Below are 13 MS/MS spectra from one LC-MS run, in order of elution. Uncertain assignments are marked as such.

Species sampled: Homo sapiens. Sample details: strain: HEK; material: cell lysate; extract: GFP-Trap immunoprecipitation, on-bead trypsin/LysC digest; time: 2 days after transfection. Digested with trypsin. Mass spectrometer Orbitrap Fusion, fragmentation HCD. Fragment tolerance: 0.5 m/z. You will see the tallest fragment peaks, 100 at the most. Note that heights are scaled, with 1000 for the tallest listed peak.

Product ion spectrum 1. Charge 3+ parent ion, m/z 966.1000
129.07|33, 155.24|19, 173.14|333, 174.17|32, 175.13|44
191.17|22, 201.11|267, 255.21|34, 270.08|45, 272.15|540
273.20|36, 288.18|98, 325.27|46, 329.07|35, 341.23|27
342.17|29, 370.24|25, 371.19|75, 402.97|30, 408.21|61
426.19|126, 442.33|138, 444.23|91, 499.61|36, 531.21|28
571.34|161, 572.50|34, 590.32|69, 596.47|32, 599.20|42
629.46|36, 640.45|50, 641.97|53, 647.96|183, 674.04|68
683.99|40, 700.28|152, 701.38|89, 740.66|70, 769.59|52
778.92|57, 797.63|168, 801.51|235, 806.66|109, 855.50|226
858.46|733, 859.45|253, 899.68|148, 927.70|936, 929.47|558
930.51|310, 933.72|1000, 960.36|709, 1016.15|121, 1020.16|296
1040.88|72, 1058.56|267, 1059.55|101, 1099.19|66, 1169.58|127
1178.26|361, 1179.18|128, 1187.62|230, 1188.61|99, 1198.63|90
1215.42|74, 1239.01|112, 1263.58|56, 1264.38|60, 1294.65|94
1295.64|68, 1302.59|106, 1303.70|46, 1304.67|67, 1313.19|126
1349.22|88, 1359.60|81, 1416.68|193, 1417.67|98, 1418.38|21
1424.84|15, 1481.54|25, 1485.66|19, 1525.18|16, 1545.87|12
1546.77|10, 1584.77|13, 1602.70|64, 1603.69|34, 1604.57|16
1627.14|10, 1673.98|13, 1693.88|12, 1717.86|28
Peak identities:
933.72,prec-H3PO4³⁺
858.46,y8
960.36,prec-H2O³⁺
929.47,y9
272.15,y2
1178.26,y23²⁺
173.14,a2
930.51,y9 M+1
1020.16,b20²⁺
1058.56,y10
201.11,b2
801.51,y7
1187.62,y11
855.50,b17²⁺
1416.68,y14
647.96,b12²⁺ or b20-H3PO4³⁺
797.63,b16²⁺
571.34,y5
899.68,y26³⁺
442.33,y4
1313.19,b26²⁺
1016.15,y20²⁺
806.66,b17-H3PO4²⁺
1302.59,y12
1059.55,y10 M+1
1188.61,y11 M+1
288.18,b3
1417.67,y14 M+1
1294.65,b12
444.23,b5-H3PO4
1359.60,y13
371.19,y3
590.32,b11²⁺
1295.64,b12 M+1
1099.19,b22²⁺
1602.70,y16
1264.38,b26-H3PO4²⁺
1263.58,b25²⁺
769.59,b15²⁺
640.45,b7-H3PO4
1303.70,y12 M+1
270.08,b3-H2O
175.13,y1
572.50,y5 M+1
255.21,y2-NH3
1603.69,y16 M+1
1717.86,y17
Putative peptide: SLSSS[Phospho]PVKKANDGEGGDEEAGTEEAVPR
ID confidence: medium
Lower-ranked matches: SLSS[Phospho]SPVKKANDGEGGDEEAGTEEAVPR, very low
Too few site-determining ions to place the modification firmly.

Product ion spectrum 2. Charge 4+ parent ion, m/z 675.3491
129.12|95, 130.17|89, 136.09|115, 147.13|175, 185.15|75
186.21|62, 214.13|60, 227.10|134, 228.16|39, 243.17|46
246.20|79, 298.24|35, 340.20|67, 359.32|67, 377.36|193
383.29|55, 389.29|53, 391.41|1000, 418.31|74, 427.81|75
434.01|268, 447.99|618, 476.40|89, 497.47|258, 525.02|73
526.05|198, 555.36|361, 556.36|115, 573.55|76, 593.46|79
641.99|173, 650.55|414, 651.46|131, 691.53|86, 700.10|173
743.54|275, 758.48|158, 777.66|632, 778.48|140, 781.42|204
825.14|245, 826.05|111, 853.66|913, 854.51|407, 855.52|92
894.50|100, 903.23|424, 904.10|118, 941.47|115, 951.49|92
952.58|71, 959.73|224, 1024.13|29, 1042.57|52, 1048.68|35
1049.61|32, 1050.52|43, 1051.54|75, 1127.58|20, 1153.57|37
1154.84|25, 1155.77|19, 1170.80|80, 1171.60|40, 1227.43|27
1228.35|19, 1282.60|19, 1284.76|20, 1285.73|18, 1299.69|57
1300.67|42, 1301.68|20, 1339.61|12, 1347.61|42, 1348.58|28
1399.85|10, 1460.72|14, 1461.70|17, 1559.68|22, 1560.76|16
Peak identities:
391.41,b6²⁺
853.66,y16²⁺
777.66,b14²⁺
447.99,b7²⁺
903.23,y17²⁺
650.55,y12²⁺
555.36,b4
743.54,y14²⁺
434.01,y12³⁺
497.47,b8²⁺
825.14,y15²⁺
959.73,y18²⁺
781.42,b6
526.05,b9²⁺
147.13,y1
136.09,Y immonium
556.36,b4 M+1
941.47,b17²⁺
894.50,b7
129.12,y1-H2O
1170.80,b21²⁺
246.20,y2
573.55,y10²⁺
418.31,b3
359.32,y3
1299.69,y12
1050.52,b9
1024.13,y19²⁺
1227.43,b22²⁺
1127.58,y10-H2O
1399.85,b12
Putative peptide: NFRHPEIVGYSVPGRN[Deamidated]GQSQDLVK
ID confidence: fairly high

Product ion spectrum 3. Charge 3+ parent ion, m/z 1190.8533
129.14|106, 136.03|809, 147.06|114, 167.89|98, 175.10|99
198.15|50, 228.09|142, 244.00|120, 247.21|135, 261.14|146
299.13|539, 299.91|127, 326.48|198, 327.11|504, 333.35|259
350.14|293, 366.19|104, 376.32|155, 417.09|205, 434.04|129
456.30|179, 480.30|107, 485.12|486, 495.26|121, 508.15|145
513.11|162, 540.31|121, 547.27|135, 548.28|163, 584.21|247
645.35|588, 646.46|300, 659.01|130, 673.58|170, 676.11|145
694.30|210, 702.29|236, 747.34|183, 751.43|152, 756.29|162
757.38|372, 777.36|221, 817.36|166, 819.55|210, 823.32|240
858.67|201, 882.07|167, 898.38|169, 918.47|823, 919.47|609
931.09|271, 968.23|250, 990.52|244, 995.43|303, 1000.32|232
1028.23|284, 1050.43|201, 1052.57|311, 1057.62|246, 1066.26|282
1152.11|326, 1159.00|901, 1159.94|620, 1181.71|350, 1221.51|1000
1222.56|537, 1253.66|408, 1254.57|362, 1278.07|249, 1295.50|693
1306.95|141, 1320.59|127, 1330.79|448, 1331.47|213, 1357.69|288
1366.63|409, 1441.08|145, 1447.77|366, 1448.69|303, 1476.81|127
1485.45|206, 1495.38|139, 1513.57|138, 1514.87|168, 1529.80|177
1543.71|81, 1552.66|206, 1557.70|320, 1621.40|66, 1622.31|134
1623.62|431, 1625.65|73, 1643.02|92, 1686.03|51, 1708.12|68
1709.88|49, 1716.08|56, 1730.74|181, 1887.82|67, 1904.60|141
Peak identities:
136.03,Y immonium
1295.50,y24²⁺
645.35,y5
299.13,a2
327.11,b2
1330.79,y25²⁺
757.38,y13²⁺
1447.77,y27²⁺
1557.70,y29²⁺
646.46,y5 M+1
333.35,y2
858.67,y15²⁺
456.30,b3
548.28,y4
513.11,b4
676.11,b5
1513.57,y13
1622.31,y30²⁺
434.04,y3
495.26,b4-H2O
147.06,y1
129.14,y1-H2O
1625.65,b15
Putative peptide: YYEGYYAAGPGYGGRNDSDPTYGQQGHPNTWK at M+1
ID confidence: fairly high

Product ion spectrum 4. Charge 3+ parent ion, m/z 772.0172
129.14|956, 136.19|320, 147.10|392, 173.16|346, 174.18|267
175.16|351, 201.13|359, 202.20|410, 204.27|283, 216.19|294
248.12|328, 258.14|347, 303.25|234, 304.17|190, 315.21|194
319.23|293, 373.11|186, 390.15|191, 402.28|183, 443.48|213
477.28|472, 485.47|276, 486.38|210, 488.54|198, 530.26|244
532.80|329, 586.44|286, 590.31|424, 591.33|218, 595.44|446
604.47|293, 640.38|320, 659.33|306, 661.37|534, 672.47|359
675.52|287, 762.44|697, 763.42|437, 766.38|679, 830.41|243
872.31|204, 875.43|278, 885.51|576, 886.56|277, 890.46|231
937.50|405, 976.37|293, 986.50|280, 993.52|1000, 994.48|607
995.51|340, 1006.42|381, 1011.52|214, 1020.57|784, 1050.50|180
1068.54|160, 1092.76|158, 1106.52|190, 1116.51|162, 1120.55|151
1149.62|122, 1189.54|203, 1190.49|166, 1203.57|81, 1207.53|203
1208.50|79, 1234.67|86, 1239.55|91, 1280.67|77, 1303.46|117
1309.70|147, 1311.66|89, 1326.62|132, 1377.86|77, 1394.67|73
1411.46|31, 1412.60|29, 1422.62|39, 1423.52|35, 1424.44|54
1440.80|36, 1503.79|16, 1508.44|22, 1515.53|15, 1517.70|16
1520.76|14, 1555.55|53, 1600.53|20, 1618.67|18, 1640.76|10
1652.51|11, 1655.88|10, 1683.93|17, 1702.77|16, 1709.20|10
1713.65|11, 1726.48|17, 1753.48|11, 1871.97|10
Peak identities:
993.52,y10
129.14,y1-H2O
762.44,y8
994.48,y10 M+1
661.37,y7
477.28,y5
595.44,b11-H2O²⁺
763.42,y8 M+1
590.31,y6
202.20,b2
147.10,y1
1006.42,b9
319.23,y3
604.47,b11²⁺
976.37,y10-NH3
204.27,y2
875.43,b8
530.26,b5-NH3
890.46,y9
591.33,y6 M+1
1207.53,b11
1189.54,b11-H2O
390.15,y4 or a4
1106.52,y11
1190.49,b11-H2O M+1
1120.55,b10
1208.50,b11 M+1
Putative peptide: NSSEEKEAMNSICQTALSADGK at M+1
ID confidence: fairly high

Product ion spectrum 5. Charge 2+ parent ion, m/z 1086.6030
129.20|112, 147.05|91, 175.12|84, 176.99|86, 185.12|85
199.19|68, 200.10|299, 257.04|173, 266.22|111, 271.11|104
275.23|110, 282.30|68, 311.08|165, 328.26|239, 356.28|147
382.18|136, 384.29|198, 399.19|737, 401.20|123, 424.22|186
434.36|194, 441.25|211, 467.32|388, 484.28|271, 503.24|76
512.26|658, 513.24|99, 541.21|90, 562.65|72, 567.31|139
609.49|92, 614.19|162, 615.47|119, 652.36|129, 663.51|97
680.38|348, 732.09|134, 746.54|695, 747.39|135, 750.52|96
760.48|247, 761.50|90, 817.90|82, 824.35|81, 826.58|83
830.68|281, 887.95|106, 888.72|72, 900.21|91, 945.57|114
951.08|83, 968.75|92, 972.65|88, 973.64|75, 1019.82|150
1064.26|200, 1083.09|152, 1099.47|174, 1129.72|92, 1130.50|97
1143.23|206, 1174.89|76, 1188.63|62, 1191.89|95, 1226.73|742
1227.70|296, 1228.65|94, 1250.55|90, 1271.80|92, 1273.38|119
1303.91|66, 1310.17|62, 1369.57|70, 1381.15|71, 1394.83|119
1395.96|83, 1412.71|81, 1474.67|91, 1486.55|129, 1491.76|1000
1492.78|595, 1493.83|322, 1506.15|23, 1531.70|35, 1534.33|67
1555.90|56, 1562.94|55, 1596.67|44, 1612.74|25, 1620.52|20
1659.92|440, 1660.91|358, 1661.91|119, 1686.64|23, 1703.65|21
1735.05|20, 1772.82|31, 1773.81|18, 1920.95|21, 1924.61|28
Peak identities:
1491.76,y14
1226.73,y11
399.19,b5
746.54,y14²⁺
512.26,b6
1492.78,y14 M+1
1659.92,y16
1660.91,y16 M+1
680.38,b8
200.10,b3
1227.70,y11 M+1
830.68,y16²⁺
484.28,a6
760.48,y6
328.26,b4
311.08,b4-NH3
382.18,b5-NH3
652.36,a8
1394.83,y13
945.57,b11
129.20,b2 or y1-H2O
275.23,y2
513.24,b6 M+1
663.51,y5
1129.72,y10
147.05,y1
761.50,y6 M+1
1395.96,y13 M+1
1562.94,y15
Putative peptide: AGAQALPAPPAPPGSQPFLQKK at M+1
ID confidence: high

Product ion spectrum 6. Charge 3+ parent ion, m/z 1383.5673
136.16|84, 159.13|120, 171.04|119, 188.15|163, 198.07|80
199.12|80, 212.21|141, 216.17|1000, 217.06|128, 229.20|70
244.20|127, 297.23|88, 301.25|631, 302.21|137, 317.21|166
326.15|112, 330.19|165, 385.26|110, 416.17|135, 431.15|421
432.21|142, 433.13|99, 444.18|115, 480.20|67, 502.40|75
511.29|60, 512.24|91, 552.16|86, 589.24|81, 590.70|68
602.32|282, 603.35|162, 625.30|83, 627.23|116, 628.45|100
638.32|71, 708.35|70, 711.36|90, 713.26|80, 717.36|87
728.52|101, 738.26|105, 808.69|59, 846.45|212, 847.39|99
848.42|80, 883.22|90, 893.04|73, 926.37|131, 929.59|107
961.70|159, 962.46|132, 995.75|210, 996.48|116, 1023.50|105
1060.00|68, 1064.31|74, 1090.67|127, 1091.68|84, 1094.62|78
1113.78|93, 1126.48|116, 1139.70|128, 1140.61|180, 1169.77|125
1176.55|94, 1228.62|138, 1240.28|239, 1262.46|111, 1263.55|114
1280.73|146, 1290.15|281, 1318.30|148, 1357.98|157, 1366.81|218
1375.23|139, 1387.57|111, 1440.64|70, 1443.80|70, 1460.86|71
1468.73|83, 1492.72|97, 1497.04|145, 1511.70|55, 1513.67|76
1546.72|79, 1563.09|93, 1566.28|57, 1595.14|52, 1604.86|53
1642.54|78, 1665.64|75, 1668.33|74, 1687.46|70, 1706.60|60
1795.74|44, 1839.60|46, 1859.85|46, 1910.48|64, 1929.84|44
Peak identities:
216.17,b2
301.25,y3
431.15,b4
602.32,y5
846.45,y7
1140.61,b10-H2O
330.19,b3
188.15,a2
1357.98,y24²⁺
1280.73,y23-H2O²⁺
432.21,b4 M+1
416.17,y4
244.20,y2
1169.77,y31³⁺
159.13,W immonium
1262.46,y10
847.39,y7 M+1
717.36,y6
136.16,Y immonium
625.30,b6-NH3
199.12,b2-NH3
198.07,b2-H2O
1443.80,b27²⁺
1060.00,y19²⁺
511.29,b5-NH3
1795.74,b16
Putative peptide: NTNTPNNWDTAFGHPQAYQGPATGDDDDWDEDWDGPK at M+1
ID confidence: very low
Lower-ranked matches: NTNTPNNWDTAFGHPQAYQ[Deamidated]GPATGDDDDWDEDWDGPK, very low; NTNTPNNWDTAFGHPQ[Deamidated]AYQGPATGDDDDWDEDWDGPK, very low

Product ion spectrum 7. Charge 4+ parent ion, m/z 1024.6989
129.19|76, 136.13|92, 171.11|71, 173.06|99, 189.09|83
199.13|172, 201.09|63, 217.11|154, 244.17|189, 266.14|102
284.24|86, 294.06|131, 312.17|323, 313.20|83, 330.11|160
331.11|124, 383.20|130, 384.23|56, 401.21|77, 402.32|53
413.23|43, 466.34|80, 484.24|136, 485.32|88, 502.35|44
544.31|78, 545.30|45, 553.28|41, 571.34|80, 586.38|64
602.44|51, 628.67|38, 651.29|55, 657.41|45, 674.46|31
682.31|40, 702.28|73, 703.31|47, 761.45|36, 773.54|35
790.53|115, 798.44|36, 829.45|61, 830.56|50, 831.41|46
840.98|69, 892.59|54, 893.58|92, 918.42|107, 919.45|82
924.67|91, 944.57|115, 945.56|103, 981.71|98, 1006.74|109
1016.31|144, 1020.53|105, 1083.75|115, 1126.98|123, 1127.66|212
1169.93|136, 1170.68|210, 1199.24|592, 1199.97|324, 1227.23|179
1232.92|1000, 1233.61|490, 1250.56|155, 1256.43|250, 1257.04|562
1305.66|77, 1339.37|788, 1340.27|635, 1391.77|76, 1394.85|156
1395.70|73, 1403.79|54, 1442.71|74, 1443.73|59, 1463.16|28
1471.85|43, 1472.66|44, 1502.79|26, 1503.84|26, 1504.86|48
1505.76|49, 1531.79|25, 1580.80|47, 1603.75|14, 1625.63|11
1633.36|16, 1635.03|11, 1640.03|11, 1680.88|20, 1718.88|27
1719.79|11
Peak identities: no assignments
Putative peptide: unassigned

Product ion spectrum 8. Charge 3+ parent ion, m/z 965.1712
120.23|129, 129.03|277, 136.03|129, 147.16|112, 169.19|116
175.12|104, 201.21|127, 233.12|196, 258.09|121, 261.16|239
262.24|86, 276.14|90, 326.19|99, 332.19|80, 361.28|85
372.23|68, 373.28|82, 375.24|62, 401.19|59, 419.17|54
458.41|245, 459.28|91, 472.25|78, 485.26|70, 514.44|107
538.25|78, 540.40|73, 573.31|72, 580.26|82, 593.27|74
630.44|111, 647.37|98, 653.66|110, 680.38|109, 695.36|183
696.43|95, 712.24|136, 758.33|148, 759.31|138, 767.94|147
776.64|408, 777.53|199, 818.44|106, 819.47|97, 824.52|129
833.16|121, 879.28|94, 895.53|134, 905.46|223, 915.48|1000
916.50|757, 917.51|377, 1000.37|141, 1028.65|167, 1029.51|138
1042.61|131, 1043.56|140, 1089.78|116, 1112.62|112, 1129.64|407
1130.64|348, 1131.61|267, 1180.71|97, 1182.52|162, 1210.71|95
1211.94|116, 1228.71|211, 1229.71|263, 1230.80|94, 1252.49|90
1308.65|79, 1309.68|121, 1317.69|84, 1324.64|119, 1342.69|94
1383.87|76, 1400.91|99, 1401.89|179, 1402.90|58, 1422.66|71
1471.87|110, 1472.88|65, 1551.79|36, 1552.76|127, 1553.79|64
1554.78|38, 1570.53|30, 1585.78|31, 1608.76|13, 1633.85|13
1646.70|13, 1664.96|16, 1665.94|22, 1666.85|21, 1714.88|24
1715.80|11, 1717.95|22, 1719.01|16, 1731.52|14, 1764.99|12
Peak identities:
915.48,y8
776.64,b14²⁺
1129.64,y10
1130.64,y10 M+1
458.41,y8²⁺
905.46,b8
1228.71,y11
1028.65,y9
758.33,b7
1029.51,y9 M+1
120.23,F immonium
833.16,b15²⁺
258.09,b2
1112.62,y10-NH3
630.44,b6
818.44,y7
175.12,y1
1210.71,y11-H2O
879.28,y24³⁺
361.28,y3
373.28,b3
573.31,b5
1422.66,b13
1551.79,b14
1664.96,b15
Putative peptide: KEDVTGQFPSSFVEIVTIPSLKEGER at M+1
ID confidence: high

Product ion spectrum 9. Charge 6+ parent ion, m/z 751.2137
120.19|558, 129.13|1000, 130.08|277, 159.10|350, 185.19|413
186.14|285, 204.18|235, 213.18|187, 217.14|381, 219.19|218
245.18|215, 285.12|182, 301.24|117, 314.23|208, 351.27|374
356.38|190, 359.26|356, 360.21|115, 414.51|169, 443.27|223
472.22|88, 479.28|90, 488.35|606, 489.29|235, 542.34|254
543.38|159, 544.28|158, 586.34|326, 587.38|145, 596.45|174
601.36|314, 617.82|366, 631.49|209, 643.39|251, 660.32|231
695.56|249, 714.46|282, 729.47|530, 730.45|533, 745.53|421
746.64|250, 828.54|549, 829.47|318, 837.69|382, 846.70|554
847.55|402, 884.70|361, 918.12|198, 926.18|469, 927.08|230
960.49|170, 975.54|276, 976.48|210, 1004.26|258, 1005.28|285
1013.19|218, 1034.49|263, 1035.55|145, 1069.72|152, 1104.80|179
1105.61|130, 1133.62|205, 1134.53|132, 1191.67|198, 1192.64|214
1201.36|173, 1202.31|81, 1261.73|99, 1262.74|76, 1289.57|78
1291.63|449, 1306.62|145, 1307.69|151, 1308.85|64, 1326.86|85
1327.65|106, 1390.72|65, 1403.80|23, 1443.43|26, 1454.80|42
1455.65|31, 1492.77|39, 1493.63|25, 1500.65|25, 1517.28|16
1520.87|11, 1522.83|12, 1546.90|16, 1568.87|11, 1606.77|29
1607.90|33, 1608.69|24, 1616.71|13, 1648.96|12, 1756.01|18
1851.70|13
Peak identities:
488.35,y4
120.19,F immonium
828.54,y7
729.47,y6
926.18,y15²⁺
351.27,y3
884.70,b24³⁺
159.10,W immonium
829.47,y7 M+1
601.36,y5
1005.28,y25³⁺
975.54,y8
1034.49,b10
542.34,b6
643.39,b7
695.56,b13²⁺
204.18,y2
489.29,y4 M+1
443.27,b5
976.48,y8 M+1
631.49,b12²⁺
314.23,b4
1133.62,b11
1191.67,y10
596.45,y10²⁺
1201.36,b22²⁺
1035.55,b10 M+1
1306.62,y11
1134.53,b11 M+1
301.24,y5²⁺
1261.73,b12
1289.57,y11-NH3
1262.74,b12 M+1
1492.77,y12
1607.90,a15
1606.77,y13
1493.63,y12 M+1
Putative peptide: AGKGEVTFEDVKQVFGQTTIHQHIPFNWDSEFVQLHFGK at M+1
ID confidence: fairly high
Lower-ranked matches: AGKGEVTFEDVKQ[Deamidated]VFGQTTIHQHIPFNWDSEFVQLHFGK, very low
The 1 Da shift has two readings: isotope or deamidation.

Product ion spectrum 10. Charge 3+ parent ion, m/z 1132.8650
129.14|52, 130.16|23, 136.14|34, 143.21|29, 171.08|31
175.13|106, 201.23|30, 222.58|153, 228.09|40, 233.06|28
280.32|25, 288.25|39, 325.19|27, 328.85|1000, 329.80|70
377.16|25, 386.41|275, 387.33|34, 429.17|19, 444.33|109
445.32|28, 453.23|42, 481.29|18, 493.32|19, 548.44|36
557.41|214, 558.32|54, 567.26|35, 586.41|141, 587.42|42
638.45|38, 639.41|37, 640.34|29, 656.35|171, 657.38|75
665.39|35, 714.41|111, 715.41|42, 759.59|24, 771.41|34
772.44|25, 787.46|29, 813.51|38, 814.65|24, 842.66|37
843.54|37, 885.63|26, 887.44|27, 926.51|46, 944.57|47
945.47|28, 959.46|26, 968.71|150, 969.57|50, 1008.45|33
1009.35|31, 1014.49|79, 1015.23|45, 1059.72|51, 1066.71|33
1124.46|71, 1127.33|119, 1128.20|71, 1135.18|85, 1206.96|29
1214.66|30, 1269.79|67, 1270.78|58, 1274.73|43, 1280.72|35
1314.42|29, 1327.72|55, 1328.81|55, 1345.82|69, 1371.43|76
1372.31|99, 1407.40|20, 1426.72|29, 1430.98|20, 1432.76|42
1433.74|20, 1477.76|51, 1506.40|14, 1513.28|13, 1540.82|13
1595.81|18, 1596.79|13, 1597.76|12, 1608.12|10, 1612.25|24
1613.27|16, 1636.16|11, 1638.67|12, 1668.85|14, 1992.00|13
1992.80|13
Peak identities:
328.85,y5²⁺
386.41,y6²⁺
557.41,y9²⁺
656.35,y5
222.58,y3²⁺
1127.33,prec-H2O³⁺
444.33,y3
175.13,y1
657.38,y5 M+1
1124.46,y20²⁺
228.09,b3
771.41,y6
1008.45,y18²⁺
171.08,b2
143.21,a2
1426.72,y12-H2O
445.32,y3 M+1
280.32,y4²⁺
Putative peptide: AVGE[-18.0106]PM[+15.9949]RPLAEECCQLGLGLCDQVDDPDLRR
ID confidence: very low
Lower-ranked matches: AVGEPM[+15.9949]RPLAE[-18.0106]ECCQLGLGLCDQVDDPDLRR, very low
Too few site-determining ions to place the modification firmly.

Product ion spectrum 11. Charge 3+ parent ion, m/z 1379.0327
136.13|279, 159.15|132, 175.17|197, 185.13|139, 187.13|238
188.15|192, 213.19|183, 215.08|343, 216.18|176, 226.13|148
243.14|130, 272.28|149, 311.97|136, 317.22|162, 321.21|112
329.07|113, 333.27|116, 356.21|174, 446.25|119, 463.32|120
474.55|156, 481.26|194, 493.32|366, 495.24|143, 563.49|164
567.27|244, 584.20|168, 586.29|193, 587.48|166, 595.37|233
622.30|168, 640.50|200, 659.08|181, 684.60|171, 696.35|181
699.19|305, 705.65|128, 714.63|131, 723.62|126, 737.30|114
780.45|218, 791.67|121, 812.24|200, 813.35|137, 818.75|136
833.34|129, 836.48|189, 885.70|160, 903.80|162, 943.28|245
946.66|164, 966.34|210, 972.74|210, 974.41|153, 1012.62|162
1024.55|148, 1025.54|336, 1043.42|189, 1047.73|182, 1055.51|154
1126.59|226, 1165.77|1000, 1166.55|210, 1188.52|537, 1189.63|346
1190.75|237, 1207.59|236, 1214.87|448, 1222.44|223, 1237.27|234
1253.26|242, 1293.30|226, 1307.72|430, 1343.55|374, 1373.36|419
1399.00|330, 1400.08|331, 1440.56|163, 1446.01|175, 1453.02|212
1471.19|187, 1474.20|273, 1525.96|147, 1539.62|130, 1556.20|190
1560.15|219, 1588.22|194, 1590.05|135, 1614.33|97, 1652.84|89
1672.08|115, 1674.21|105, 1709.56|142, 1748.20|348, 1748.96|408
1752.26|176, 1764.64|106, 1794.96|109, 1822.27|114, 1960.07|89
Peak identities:
1188.52,y9
1214.87,y31³⁺
1307.72,y33³⁺
1373.36,prec-H2O³⁺
493.32,b4
1748.20,y30²⁺
1189.63,y9 M+1
215.08,b2
1399.00,y23²⁺
136.13,Y immonium
1474.20,b26²⁺
187.13,a2
1126.59,b20²⁺
175.17,y1
1556.20,y26²⁺
836.48,y13²⁺
659.08,y10²⁺
622.30,b5-H2O
1024.55,b9
159.15,W immonium
833.34,y6
723.62,y11²⁺
333.27,y3
737.30,b6
1822.27,y31²⁺
1614.33,y27²⁺
Putative peptide: TLYDFPGN[Deamidated]DAEDLPFKKGEILVIIEKPEEQWWSAR
ID confidence: medium

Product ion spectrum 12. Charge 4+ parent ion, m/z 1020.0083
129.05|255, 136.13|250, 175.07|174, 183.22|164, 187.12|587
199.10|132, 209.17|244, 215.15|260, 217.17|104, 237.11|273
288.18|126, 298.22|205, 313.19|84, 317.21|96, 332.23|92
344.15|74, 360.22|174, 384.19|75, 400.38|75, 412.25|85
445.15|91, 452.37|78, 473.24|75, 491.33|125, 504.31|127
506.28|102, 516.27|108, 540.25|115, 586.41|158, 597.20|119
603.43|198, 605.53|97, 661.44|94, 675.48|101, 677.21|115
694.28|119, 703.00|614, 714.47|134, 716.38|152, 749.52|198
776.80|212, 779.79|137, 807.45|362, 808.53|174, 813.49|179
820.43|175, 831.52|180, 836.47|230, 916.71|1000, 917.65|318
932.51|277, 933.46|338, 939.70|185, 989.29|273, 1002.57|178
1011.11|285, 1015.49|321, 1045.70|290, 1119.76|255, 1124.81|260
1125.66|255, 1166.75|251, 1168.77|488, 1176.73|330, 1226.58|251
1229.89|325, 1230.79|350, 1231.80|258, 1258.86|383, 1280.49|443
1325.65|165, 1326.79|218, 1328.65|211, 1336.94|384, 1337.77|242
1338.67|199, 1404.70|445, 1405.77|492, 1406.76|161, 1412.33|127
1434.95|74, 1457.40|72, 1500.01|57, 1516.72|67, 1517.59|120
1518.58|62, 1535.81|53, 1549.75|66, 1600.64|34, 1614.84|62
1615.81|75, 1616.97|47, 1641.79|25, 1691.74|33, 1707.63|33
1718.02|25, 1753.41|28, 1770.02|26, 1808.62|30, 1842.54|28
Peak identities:
703.00,y12²⁺
187.12,a2
1404.70,y12
1280.49,b22²⁺
1336.94,b23²⁺
1015.49,prec-H2O⁴⁺
1045.70,y9
932.51,y8
215.15,b2
136.13,Y immonium
209.17,y3²⁺
603.43,y5
831.52,y7
813.49,y7-H2O
175.07,y1
586.41,y5-NH3
716.38,y6
504.31,y4
288.18,y2
1615.81,y14 M+1
1614.84,y14
Putative peptide: TLPADQKPECRPYWEKDDASMPLPFDLTDIVSELR at M+1
ID confidence: low
Lower-ranked matches: TLPADQ[+0.9840]KPECRPYWEKDDASMPLPFDLTDIVSELR, very low
The 1 Da shift has two readings: isotope or deamidation.

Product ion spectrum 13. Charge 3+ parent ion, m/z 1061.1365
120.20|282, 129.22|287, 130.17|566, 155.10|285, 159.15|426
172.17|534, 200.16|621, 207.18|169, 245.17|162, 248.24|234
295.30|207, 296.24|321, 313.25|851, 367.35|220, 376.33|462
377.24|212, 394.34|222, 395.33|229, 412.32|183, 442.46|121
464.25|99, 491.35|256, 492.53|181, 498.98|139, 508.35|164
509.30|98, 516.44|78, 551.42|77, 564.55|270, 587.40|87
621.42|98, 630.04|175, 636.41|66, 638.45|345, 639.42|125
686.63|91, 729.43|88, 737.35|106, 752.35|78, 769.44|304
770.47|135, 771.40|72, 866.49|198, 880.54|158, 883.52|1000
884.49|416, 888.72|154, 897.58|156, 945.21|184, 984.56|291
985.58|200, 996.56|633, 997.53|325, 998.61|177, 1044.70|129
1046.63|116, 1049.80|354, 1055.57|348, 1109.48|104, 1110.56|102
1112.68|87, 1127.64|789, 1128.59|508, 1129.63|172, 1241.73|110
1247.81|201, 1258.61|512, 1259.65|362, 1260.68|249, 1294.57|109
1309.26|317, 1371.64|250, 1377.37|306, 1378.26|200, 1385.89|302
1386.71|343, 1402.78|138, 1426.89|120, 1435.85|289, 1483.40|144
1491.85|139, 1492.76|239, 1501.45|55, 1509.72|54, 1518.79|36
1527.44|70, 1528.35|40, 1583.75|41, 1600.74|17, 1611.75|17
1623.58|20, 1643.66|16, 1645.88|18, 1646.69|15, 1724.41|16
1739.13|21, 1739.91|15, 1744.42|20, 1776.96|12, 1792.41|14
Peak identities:
883.52,y7
313.25,b3
1127.64,y9
996.56,y8
200.16,b2
130.17,y1-NH3
172.17,a2
1258.61,y10
1128.59,y9 M+1
376.33,y3
884.49,y7 M+1
1259.65,y10 M+1
1055.57,prec-H2O³⁺
638.45,y5
997.53,y8 M+1
296.24,b3-NH3
769.44,y6
1385.89,y23²⁺
129.22,y1-H2O
120.20,F immonium
564.55,y9²⁺
491.35,y4
1371.64,y11
248.24,y2
395.33,b4-NH3
394.34,b4-H2O
295.30,b3-H2O
866.49,y7-NH3
412.32,b4
630.04,y10²⁺
508.35,b5-H2O
1491.85,y25²⁺
498.98,y8²⁺
770.47,y6 M+1
639.42,y5 M+1
442.46,y7²⁺
1241.73,y10-NH3
621.42,y5-NH3
686.63,y11²⁺
752.35,y6-NH3
551.42,b10²⁺
1527.44,y26²⁺
Putative peptide: QALVNCNW[+15.9949]S[-18.0106]SFNDETCLMMINMFDKTK
ID confidence: low